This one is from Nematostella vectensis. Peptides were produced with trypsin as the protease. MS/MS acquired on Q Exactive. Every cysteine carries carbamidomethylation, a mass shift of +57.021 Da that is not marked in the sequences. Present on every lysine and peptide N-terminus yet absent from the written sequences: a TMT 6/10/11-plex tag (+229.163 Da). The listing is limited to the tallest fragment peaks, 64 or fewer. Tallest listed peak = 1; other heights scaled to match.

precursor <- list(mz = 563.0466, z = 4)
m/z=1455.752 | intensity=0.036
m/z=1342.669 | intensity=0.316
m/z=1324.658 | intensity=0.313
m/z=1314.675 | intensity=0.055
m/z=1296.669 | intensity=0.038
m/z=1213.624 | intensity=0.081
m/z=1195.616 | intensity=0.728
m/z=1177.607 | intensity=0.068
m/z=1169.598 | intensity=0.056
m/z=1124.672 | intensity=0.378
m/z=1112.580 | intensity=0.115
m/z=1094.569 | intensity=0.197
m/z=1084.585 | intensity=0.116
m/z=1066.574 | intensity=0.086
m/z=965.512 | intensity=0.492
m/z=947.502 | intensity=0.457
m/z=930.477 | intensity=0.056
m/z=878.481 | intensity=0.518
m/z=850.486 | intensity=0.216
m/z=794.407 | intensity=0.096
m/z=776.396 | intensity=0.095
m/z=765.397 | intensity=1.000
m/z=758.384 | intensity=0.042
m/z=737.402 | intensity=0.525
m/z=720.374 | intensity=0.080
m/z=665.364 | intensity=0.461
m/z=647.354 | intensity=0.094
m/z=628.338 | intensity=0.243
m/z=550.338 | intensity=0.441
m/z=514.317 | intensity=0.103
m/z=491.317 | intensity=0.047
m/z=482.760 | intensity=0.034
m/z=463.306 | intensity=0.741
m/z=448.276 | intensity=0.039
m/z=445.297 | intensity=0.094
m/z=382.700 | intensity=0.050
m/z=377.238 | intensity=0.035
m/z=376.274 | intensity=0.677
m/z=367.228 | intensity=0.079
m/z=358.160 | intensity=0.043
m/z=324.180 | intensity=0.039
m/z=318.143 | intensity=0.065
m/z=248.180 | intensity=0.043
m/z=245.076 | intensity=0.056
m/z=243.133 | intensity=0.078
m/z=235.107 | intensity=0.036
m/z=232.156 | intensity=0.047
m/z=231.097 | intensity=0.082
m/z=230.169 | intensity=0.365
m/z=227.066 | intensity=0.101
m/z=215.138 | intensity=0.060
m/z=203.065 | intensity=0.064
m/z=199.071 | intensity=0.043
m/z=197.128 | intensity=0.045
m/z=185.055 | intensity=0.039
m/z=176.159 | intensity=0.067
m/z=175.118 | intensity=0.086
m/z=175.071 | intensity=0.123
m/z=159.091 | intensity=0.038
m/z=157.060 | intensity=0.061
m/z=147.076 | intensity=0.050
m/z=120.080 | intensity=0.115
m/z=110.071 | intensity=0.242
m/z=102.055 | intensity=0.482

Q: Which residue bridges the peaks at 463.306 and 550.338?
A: The step is 87.032; serine (S) has residue mass 87.032 and matches it.

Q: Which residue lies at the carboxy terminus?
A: Lysine, i.e. K.

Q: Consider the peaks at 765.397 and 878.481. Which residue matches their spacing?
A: That is a gap of 113.084, so it matches leucine or isoleucine (L/I) (residue mass 113.084).

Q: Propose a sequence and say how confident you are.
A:
1) HFNHLSFTELEDSSK	very strong, 99%

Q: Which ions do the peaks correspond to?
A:
- immonium E, 102.055
- immonium H, 110.071
- immonium F, 120.080
- int SS-CO, 147.076
- int SS-H2O, 157.060
- int SS, 175.071
- int DS-H2O, 185.055
- int DS, 203.065
- int EL-CO, 215.138
- int ED-H2O, 227.066
- cleaved tag, 230.169
- int TE, 231.097
- y2 2+, 232.156
- int SF, 235.107
- int EL, 243.133
- int ED, 245.076
- y4-H2O 2+, 324.180
- int LED, 358.160
- b1, 367.228
- y1, 376.274
- y2-H2O, 445.297
- y2, 463.306
- y3, 550.338
- b3, 628.338
- y4-H2O, 647.354
- y4, 665.364
- a4, 737.402
- b4, 765.397
- y5-H2O, 776.396
- y5, 794.407
- a5, 850.486
- b5, 878.481
- b6-H2O, 947.502
- b6, 965.512
- a7, 1084.585
- b7-H2O, 1094.569
- b7, 1112.580
- b8-H2O, 1195.616
- b8, 1213.624
- a9, 1314.675
- b9-H2O, 1324.658
- b9, 1342.669
- b10, 1455.752

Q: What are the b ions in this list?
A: b1, b3, b4, b5, b6, b7, b8, b9 and b10.

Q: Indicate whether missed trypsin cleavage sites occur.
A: It has none.

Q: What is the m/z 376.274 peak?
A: Peak m/z 376.274 -> y1: the last residue (K), charge 1+.